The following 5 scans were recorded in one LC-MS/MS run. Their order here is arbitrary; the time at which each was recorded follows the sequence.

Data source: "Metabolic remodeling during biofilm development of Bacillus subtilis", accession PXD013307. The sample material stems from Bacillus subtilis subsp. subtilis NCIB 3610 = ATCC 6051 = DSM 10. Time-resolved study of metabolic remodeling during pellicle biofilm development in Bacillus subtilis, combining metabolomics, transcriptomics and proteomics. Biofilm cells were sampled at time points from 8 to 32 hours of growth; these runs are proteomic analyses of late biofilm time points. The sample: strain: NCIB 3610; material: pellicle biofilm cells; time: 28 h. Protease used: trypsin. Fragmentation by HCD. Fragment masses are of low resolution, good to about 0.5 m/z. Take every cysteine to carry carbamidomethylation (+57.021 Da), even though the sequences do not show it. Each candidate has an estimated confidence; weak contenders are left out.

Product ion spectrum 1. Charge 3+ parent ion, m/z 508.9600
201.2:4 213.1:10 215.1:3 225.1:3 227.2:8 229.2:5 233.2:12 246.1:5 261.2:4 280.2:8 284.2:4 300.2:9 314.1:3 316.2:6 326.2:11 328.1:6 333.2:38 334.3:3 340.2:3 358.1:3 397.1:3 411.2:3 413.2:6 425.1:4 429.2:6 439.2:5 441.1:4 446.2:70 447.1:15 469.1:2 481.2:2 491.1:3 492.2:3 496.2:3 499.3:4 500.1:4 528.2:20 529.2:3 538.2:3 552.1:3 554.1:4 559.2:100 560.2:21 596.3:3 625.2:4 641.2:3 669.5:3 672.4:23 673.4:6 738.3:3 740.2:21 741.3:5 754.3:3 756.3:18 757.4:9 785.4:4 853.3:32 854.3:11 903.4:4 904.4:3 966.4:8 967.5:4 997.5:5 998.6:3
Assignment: VAELDPDLIIISAR
Assignment confidence: firm
Could also be: -
Ion assignments:
201.2 4 unknown
213.1 10 unknown
215.1 3 unknown
225.1 3 unknown
227.2 8 unknown
229.2 5 unknown
233.2 12 unknown
246.1 5 y2
261.2 4 unknown
280.2 8 unknown
284.2 4 unknown
300.2 9 b3
314.1 3 unknown
316.2 6 unknown
326.2 11 unknown
328.1 6 unknown
333.2 38 y3
334.3 3 unknown
340.2 3 unknown
358.1 3 unknown
397.1 3 unknown
411.2 3 unknown
413.2 6 b4
425.1 4 unknown
429.2 6 y4-17
439.2 5 unknown
441.1 4 unknown
446.2 70 y4
447.1 15 y4 iso1
469.1 2 unknown
481.2 2 unknown
491.1 3 unknown
492.2 3 unknown
496.2 3 unknown
499.3 4 y9^2
500.1 4 unknown
528.2 20 b5
529.2 3 b5 iso1
538.2 3 unknown
552.1 3 unknown
554.1 4 unknown
559.2 100 y5
560.2 21 y5 iso1
596.3 3 unknown
625.2 4 b6
641.2 3 unknown
669.5 3 unknown
672.4 23 y6
673.4 6 y6 iso1
738.3 3 unknown
740.2 21 b7
741.3 5 b7 iso1
754.3 3 unknown
756.3 18 unknown
757.4 9 unknown
785.4 4 y7
853.3 32 b8
854.3 11 b8 iso1
903.4 4 unknown
904.4 3 unknown
966.4 8 b9
967.5 4 b9 iso1
997.5 5 y9
998.6 3 y9 iso1
tR = 54.0 min

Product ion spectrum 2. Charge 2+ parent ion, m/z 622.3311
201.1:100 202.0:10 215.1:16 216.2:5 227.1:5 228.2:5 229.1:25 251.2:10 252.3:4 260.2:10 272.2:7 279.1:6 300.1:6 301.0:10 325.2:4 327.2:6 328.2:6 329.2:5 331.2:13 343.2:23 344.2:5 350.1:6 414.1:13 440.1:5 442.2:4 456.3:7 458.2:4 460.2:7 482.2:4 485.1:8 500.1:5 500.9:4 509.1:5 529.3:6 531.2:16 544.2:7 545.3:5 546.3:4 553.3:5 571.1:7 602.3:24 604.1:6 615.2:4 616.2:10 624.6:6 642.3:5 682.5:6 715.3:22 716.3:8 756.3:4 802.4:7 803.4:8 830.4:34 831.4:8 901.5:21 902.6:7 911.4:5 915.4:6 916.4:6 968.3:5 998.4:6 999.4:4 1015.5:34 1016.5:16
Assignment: DINADLAAEALK
Assignment confidence: firm
Could also be: -
Ion assignments:
201.1 100 a2
202.0 10 unknown
215.1 16 unknown
216.2 5 unknown
227.1 5 unknown
228.2 5 unknown
229.1 25 b2
251.2 10 unknown
252.3 4 unknown
260.2 10 y2
272.2 7 unknown
279.1 6 unknown
300.1 6 unknown
301.0 10 unknown
325.2 4 b3-18
327.2 6 unknown
328.2 6 unknown
329.2 5 unknown
331.2 13 y3
343.2 23 b3
344.2 5 unknown
350.1 6 unknown
414.1 13 b4
440.1 5 unknown
442.2 4 unknown
456.3 7 unknown
458.2 4 unknown
460.2 7 y4
482.2 4 unknown
485.1 8 unknown
500.1 5 unknown
500.9 4 unknown
509.1 5 unknown
529.3 6 b5
531.2 16 y5
544.2 7 unknown
545.3 5 unknown
546.3 4 unknown
553.3 5 unknown
571.1 7 unknown
602.3 24 y6
604.1 6 unknown
615.2 4 unknown
616.2 10 unknown
624.6 6 unknown
642.3 5 b6
682.5 6 unknown
715.3 22 y7
716.3 8 y7 iso1
756.3 4 unknown
802.4 7 unknown
803.4 8 unknown
830.4 34 y8
831.4 8 y8 iso1
901.5 21 y9
902.6 7 y9 iso1
911.4 5 unknown
915.4 6 unknown
916.4 6 unknown
968.3 5 unknown
998.4 6 y10-17
999.4 4 y10-17 iso1
1015.5 34 y10
1016.5 16 y10 iso1
tR = 41.8 min

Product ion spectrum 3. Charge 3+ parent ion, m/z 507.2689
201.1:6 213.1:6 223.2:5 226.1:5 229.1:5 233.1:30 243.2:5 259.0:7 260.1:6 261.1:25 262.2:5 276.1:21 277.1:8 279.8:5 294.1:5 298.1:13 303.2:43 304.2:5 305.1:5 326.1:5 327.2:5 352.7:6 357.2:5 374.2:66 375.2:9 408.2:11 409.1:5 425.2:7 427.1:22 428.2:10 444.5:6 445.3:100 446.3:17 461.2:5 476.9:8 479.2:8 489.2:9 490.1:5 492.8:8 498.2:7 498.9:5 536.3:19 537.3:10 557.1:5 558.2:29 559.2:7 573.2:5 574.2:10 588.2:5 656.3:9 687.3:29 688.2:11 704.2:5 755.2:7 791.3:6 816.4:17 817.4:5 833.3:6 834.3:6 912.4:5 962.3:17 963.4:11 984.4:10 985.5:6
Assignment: FIFQPAEEIAAGAR
Assignment confidence: firm
Could also be: -
Ion assignments:
201.1 6 unknown
213.1 6 unknown
223.2 5 unknown
226.1 5 unknown
229.1 5 unknown
233.1 30 a2
243.2 5 b2-18
259.0 7 unknown
260.1 6 unknown
261.1 25 b2
262.2 5 unknown
276.1 21 unknown
277.1 8 unknown
279.8 5 unknown
294.1 5 unknown
298.1 13 unknown
303.2 43 y3
304.2 5 unknown
305.1 5 unknown
326.1 5 unknown
327.2 5 unknown
352.7 6 unknown
357.2 5 y4-17
374.2 66 y4
375.2 9 y4 iso1
408.2 11 b3
409.1 5 unknown
425.2 7 unknown
427.1 22 y5-18
428.2 10 unknown
444.5 6 unknown
445.3 100 y5
446.3 17 y5 iso1
461.2 5 unknown
476.9 8 unknown
479.2 8 unknown
489.2 9 unknown
490.1 5 unknown
492.8 8 y10^2
498.2 7 unknown
498.9 5 unknown
536.3 19 b4
537.3 10 unknown
557.1 5 unknown
558.2 29 y6
559.2 7 y6 iso1
573.2 5 unknown
574.2 10 b10^2
588.2 5 unknown
656.3 9 unknown
687.3 29 y7 or b6-17
688.2 11 unknown
704.2 5 unknown
755.2 7 unknown
791.3 6 unknown
816.4 17 y8
817.4 5 y8 iso1
833.3 6 b7
834.3 6 unknown
912.4 5 unknown
962.3 17 b8
963.4 11 b8 iso1
984.4 10 y10
985.5 6 y10 iso1
tR = 48.7 min

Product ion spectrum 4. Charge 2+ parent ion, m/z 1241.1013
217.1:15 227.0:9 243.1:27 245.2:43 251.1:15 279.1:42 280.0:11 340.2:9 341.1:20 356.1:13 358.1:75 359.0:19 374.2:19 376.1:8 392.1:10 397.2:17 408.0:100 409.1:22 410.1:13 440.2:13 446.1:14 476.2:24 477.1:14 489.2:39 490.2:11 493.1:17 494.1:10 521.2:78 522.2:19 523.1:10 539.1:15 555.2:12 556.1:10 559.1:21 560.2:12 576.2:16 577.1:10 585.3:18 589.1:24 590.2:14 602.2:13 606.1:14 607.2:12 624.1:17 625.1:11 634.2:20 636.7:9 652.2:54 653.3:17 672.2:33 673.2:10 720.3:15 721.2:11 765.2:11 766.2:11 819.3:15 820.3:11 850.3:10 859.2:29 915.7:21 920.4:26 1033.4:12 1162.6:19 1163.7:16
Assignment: YDELMLPENVDELTFSSTHLK
Assignment confidence: firm
Could also be: -
Ion assignments:
217.1 15 unknown
227.0 9 unknown
243.1 27 y2-17
245.2 43 unknown
251.1 15 a2
279.1 42 b2
280.0 11 unknown
340.2 9 unknown
341.1 20 unknown
356.1 13 unknown
358.1 75 unknown
359.0 19 unknown
374.2 19 unknown
376.1 8 unknown
392.1 10 unknown
397.2 17 y3
408.0 100 b3
409.1 22 b3 iso1
410.1 13 unknown
440.2 13 unknown
446.1 14 unknown
476.2 24 unknown
477.1 14 unknown
489.2 39 unknown
490.2 11 unknown
493.1 17 unknown
494.1 10 unknown
521.2 78 b4
522.2 19 b4 iso1
523.1 10 unknown
539.1 15 unknown
555.2 12 unknown
556.1 10 unknown
559.1 21 unknown
560.2 12 unknown
576.2 16 unknown
577.1 10 unknown
585.3 18 y5
589.1 24 unknown
590.2 14 unknown
602.2 13 unknown
606.1 14 unknown
607.2 12 unknown
624.1 17 unknown
625.1 11 unknown
634.2 20 b5-18
636.7 9 unknown
652.2 54 b5
653.3 17 b5 iso1
672.2 33 y6
673.2 10 y6 iso1
720.3 15 unknown
721.2 11 unknown
765.2 11 b6
766.2 11 unknown
819.3 15 y7
820.3 11 unknown
850.3 10 unknown
859.2 29 unknown
915.7 21 unknown
920.4 26 y8
1033.4 12 y9
1162.6 19 y10
1163.7 16 y10 iso1
tR = 54.0 min

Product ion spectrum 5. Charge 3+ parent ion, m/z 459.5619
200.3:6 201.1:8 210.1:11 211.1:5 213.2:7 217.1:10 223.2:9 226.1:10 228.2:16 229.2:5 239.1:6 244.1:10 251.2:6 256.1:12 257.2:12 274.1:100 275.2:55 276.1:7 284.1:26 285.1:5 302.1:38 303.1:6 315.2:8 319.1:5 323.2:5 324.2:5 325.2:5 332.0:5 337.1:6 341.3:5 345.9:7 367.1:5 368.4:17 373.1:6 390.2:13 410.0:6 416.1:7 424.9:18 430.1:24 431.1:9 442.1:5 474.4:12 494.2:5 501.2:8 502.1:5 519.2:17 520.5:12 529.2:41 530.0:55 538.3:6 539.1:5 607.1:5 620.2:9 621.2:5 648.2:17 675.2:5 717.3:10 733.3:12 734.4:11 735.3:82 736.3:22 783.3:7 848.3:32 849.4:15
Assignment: DWQVISEEDKK
Assignment confidence: firm
Could also be: -
Ion assignments:
200.3 6 unknown
201.1 8 unknown
210.1 11 unknown
211.1 5 unknown
213.2 7 unknown
217.1 10 unknown
223.2 9 unknown
226.1 10 unknown
228.2 16 unknown
229.2 5 unknown
239.1 6 unknown
244.1 10 unknown
251.2 6 unknown
256.1 12 unknown
257.2 12 unknown
274.1 100 a2
275.2 55 y2
276.1 7 unknown
284.1 26 unknown
285.1 5 unknown
302.1 38 b2
303.1 6 unknown
315.2 8 unknown
319.1 5 unknown
323.2 5 unknown
324.2 5 unknown
325.2 5 unknown
332.0 5 unknown
337.1 6 unknown
341.3 5 unknown
345.9 7 unknown
367.1 5 unknown
368.4 17 y6^2
373.1 6 unknown
390.2 13 y3
410.0 6 unknown
416.1 7 unknown
424.9 18 y7^2
430.1 24 b3
431.1 9 b3 iso1
442.1 5 unknown
474.4 12 y8^2
494.2 5 b8^2
501.2 8 y4-18 or a4
502.1 5 unknown
519.2 17 y4
520.5 12 unknown
529.2 41 b4
530.0 55 unknown
538.3 6 y9^2
539.1 5 unknown
607.1 5 unknown
620.2 9 unknown
621.2 5 unknown
648.2 17 y5
675.2 5 unknown
717.3 10 y6-18
733.3 12 unknown
734.4 11 unknown
735.3 82 y6
736.3 22 y6 iso1
783.3 7 unknown
848.3 32 y7
849.4 15 y7 iso1
tR = 29.7 min